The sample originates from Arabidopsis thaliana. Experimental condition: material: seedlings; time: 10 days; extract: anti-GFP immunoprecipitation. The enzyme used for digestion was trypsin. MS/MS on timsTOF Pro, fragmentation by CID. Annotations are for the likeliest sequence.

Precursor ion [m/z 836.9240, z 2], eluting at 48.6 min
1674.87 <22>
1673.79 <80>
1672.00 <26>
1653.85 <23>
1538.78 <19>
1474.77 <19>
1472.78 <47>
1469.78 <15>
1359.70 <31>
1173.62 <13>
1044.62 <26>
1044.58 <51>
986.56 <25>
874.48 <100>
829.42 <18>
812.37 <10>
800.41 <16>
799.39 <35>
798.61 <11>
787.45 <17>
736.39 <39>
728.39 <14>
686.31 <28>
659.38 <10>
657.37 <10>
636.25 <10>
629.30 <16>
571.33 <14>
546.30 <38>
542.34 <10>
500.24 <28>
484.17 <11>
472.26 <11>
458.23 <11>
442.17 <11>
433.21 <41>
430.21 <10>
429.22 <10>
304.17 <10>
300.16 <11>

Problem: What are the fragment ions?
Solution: 433.21 is y3, 546.30 is y4, 659.38 is y5, 787.45 is y6, 874.48 is y7, 1044.58 is y9, 1173.62 is y10, 1359.70 is y12, 1472.78 is y13, 500.24 is b5, 686.31 is b7, 799.39 is b8, 429.22 is y7-NH3++

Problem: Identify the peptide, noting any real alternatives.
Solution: AEIGEEGISQLIEER [99%]

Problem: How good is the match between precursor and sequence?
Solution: Calculated m/z: 836.9230; error: +1.1 ppm.

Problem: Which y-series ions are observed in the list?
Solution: y3, y4, y5, y6, y7, y9, y10, y12 and y13.

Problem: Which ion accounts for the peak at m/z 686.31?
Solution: The peak at m/z 686.31 is b7: the first 7 residues (AEIGEEG), charge 1+.